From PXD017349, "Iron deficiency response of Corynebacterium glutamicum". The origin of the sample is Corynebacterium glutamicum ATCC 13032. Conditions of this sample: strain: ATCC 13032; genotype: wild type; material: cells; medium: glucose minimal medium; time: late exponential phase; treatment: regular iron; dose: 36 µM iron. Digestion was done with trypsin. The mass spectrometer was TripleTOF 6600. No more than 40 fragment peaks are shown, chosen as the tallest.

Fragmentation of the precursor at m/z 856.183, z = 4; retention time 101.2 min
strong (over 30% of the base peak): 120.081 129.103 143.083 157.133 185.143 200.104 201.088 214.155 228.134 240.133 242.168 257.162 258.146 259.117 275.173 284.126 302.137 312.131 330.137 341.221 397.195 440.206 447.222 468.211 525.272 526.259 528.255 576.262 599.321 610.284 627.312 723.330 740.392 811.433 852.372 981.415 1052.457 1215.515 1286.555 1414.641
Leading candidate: AAAQEGVIAGGGSALVQIAETLKAYAEEFEGDQK
Probability: 90%
Lower-ranked matches: none
Modifications: none
Chemical formula: C149H237N39O53
Matched intensity: 70%
Bonds covered: 15 of 33
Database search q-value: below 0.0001
Measured neutral mass: 3420.703 Da
Stretches of unproven order: A3-V7, G10-I18, A19-L22, G31-D32, Q33-K34
Marked peaks: [(120.081, "imm. F"), (129.103, "y(1)-H2O"), (143.083, "b(2)"), (200.104, "internal AQ"), (201.088, "internal AE"), (228.134, "internal VQ"), (257.162, "y(2)-H2O"), (258.146, "y(2)-NH3"), (275.173, "y(2)"), (284.126, "internal AET-H2O"), (302.137, "internal AET"), (341.221, "internal LVQ"), (447.222, "y(4)"), (576.262, "y(5)"), (610.284, "y(16)+++"), (627.312, "b(7)"), (723.330, "y(6)"), (740.392, "b(8)"), (811.433, "b(9)"), (852.372, "y(7)"), (981.415, "y(8)"), (1052.457, "y(9)"), (1215.515, "y(10)"), (1286.555, "y(11)"), (1414.641, "y(12)")]